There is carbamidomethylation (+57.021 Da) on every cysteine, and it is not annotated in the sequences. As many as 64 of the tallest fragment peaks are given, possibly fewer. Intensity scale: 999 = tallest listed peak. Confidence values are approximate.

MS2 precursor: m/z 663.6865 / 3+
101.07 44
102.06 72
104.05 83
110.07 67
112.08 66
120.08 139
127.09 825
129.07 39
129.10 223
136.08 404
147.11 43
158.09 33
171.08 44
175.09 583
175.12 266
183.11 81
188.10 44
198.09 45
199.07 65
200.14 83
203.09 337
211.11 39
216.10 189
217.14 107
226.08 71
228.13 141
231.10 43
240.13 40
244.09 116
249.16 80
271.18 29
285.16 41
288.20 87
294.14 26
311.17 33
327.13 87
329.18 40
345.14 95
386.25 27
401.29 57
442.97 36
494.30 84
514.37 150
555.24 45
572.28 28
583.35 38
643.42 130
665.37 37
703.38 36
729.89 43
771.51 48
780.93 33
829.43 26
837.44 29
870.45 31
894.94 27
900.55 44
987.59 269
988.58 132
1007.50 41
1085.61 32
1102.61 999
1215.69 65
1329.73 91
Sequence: AMINTENLN[Deamidated]SEKELILR [secure, 99%]
Mods: deamidation on N9
Molecular formula: C84H145N23O30S
Calculated mass: 1988.0248 Da
Matched intensity: 61%
Backbone bonds with an ion: 14 of 16
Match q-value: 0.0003
Protein match: Tyrosine--tRNA ligase (tyrS, A0A0B7H1I0)
Protein positions: 378-394
Fragment ions:
101.07 44 ?
102.06 72 imm(E)
104.05 83 imm(M)
110.07 67 ?
112.08 66 ?
120.08 139 ?
127.09 825 ?
129.07 39 ?
129.10 223 ?
136.08 404 ?
147.11 43 ?
158.09 33 y1-NH3
171.08 44 ?
175.09 583 a2
175.12 266 y1
183.11 81 ?
188.10 44 int. NT-CO
198.09 45 int. NT-H2O
199.07 65 ?
200.14 83 int. IN-CO
203.09 337 b2
211.11 39 ?
216.10 189 int. NT
217.14 107 ?
226.08 71 int. EN-H2O
228.13 141 int. IN
231.10 43 int. TE
240.13 40 ?
244.09 116 int. EN
249.16 80 ?
271.18 29 y2-NH3
285.16 41 ?
288.20 87 y2
294.14 26 ?
311.17 33 int. INT-H2O
327.13 87 int. NTE-H2O
329.18 40 int. INT
345.14 95 int. NTE
386.25 27 y6^2
401.29 57 y3
442.97 36 ?
494.30 84 y8^2
514.37 150 y4
555.24 45 ?
572.28 28 ?
583.35 38 ?
643.42 130 y5
665.37 37 y11^2
703.38 36 ?
729.89 43 y12^2
771.51 48 y6
780.93 33 ?
829.43 26 ?
837.44 29 y14^2
870.45 31 ?
894.94 27 ?
900.55 44 y7
987.59 269 y8
988.58 132 ?
1007.50 41 ?
1085.61 32 ?
1102.61 999 y9
1215.69 65 y10
1329.73 91 y11

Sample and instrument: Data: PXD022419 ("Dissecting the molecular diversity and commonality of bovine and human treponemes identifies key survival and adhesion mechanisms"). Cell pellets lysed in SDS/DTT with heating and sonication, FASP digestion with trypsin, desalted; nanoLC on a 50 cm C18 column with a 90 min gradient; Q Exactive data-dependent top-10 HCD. Experimental condition: material: cell pellet. The proteins underwent trypsin digestion. What were the spectra measured on? Q Exactive.